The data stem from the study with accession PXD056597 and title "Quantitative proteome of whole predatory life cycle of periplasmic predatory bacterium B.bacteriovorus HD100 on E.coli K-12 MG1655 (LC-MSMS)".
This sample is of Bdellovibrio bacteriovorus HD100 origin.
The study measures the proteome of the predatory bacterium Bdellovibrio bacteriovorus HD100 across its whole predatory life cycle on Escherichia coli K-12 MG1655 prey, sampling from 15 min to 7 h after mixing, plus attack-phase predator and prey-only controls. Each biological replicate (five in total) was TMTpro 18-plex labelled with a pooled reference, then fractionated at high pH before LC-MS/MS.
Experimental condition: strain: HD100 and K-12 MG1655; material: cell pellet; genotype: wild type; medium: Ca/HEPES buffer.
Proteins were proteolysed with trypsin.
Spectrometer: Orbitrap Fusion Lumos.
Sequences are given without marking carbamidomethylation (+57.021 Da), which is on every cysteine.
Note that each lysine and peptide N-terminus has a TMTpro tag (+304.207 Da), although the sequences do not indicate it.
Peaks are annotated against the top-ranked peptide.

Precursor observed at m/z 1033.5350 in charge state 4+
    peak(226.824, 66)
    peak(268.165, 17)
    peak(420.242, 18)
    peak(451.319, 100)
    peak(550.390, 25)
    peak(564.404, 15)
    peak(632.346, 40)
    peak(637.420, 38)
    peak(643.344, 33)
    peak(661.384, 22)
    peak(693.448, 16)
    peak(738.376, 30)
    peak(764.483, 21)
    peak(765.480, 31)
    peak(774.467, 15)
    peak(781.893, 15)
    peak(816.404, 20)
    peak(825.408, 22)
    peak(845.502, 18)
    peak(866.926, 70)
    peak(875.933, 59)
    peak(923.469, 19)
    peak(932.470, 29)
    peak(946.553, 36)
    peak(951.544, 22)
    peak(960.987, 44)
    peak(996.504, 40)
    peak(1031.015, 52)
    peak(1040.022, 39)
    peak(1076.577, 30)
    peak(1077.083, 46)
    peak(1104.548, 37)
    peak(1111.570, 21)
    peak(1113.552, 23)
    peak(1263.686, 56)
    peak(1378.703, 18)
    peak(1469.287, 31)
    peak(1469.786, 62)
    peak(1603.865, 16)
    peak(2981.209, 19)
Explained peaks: y1 451.319 | y2 550.390 | y3 637.420 | y4 765.480 | y6 951.544 | y9 1263.686 | y9^2+ 632.346 | y10 1378.703 | b10^2+ 738.376 | b11^2+ 781.893 | b12^2+ 825.408 | b13^2+ 875.933 | b14^2+ 932.470 | b15^2+ 960.987 | b16^2+ 996.504 | b17^2+ 1040.022 | b18^2+ 1113.552 | b12-18^2+ 816.404 | b13-18^2+ 866.926 | b14-18^2+ 923.469 | b17-18^2+ 1031.015 | b18-18^2+ 1104.548 | PIG internal 268.165 | PIGLFD internal 643.344
Suggested sequence: EMRPQSVEVDSSTIGASFPIGLFDPNTGEQSVK (confidence 99%)
Monoisotopic mass: 4130.1127 Da; Precursor mass error: -0.4 ppm; Share of listed intensity explained: 66%; Cleavages seen: 16 of 32; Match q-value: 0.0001; Taxon: Bdellovibrio bacteriovorus; Stretches of unproven order: E1-D10, P19-F23, P25-T27, G28-E29